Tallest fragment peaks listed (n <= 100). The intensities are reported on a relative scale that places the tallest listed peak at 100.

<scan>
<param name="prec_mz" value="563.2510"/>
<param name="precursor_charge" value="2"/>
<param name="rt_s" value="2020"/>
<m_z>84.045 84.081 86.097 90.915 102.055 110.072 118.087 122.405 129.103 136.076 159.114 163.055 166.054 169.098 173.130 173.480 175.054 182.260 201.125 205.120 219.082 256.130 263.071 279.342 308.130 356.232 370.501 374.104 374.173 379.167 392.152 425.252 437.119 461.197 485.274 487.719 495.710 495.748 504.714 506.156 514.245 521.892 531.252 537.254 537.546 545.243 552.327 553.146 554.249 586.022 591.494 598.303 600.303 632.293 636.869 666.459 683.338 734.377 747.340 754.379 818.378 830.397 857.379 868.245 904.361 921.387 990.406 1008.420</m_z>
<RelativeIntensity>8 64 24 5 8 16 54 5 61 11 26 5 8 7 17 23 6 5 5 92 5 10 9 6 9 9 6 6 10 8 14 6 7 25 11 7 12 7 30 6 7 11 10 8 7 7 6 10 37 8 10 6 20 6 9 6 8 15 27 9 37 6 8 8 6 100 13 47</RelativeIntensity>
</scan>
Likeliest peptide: KLNEDM[+15.9949]ACSV (confident, 99%)
Theoretical neutral mass: 1124.4842 Da
Backbone bonds with an ion: 7 of 9
Observed mass: 1124.487 Da
Explained peaks:
ion	m/z
immonium E-18	84.045
immonium K-17	84.081
immonium L/I	86.097
immonium E	102.055
y1	118.087
int. AC	175.054
y2	205.120
int. M[+15.9949]A	219.082
int. DM[+15.9949]	263.071
y3	308.130
b3	356.232
b6^2	374.173
y4	379.167
int. DM[+15.9949]AC	437.119
b8^2	461.197
b4	485.274
b9-18^2	495.710
b9^2	504.714
int. NEDM[+15.9949]	506.156
precursor-64^2	531.252
precursor-18^2	554.249
b5	600.303
b6-64	683.338
b6	747.340
b7-64	754.379
b7	818.378
b8-17	904.361
b8	921.387
b9-18	990.406
b9	1008.420

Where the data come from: The biological source of the sample is Homo sapiens. Sample conditions: run type: fraction series; strain: SK-N-MC expressing HLA-A*02:01; material: cells; health: Ewing sarcoma; treatment: interferon gamma; dose: 100 IU/mL; time: 24 h; extract: HLA class I peptides (bb7.2 immunoprecipitation); fraction: 5. Digestion protocol: none (no protease). Mass spectrometer Orbitrap Fusion, fragmentation HCD.